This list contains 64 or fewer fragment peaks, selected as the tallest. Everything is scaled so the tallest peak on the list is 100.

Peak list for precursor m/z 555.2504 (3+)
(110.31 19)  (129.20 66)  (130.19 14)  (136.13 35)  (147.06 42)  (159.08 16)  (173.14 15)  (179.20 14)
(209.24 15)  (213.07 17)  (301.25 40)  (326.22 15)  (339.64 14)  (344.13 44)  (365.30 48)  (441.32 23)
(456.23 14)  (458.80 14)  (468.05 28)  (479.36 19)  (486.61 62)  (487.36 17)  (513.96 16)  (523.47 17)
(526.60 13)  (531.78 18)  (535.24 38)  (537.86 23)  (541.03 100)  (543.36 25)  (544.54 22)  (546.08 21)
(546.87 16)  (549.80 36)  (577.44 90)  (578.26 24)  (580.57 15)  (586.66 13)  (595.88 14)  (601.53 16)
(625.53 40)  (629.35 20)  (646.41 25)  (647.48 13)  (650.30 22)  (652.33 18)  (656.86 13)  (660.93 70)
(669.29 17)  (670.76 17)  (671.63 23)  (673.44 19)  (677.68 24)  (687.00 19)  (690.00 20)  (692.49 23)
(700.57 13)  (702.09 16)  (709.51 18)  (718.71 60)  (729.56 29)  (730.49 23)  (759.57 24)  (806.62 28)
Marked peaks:
- 147.06: y(1) +K
- 365.30: y(3) +FA
- 577.44: y(5) +PD
- 692.49: y(6) +D
- 806.62: y(7) +N
- 468.05: y(8)²⁺ +K
- 625.53: y(11)²⁺ +GEE
- 660.93: y(12)²⁺ +A
- 729.56: y(13)²⁺ +H
- 344.13: b(2) +(carb)-YH
- 301.25: b(5)²⁺ +AGE
- 650.30: b(11)²⁺
- 759.57: b(13)²⁺ +FA
- 129.20: y(1)-H2O
- 326.22: b(2)-H2O
- 179.20: a(1)
- 486.61: b(8)²⁺ or y(13)³⁺
- 136.13: imm Y
- 578.26: y(5) 13C
Candidates:
* (carb)-YHAGEEKNDPDFAK, probability 85%
PTMs: carbamylation on the N-terminus | Monoisotopic mass: 1662.7274 Da | Matched intensity: 44% | Backbone bonds with an ion: 10 of 13 | Protein match: Phosphoglycerate kinase (pgk, A9W5A7) | Taxon: Methylorubrum extorquens | Measured neutral mass: 1662.729 Da

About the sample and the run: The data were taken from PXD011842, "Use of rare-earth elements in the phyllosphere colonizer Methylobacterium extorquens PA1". In terms of species, the sample is from Methylorubrum extorquens PA1. The sample: strain: PA1; material: bacterial cells. The digest was prepared with trypsin. Instrument used: Orbitrap Fusion. Fragmentation used: HCD. Fragment masses are of low resolution, good to about 0.5 m/z.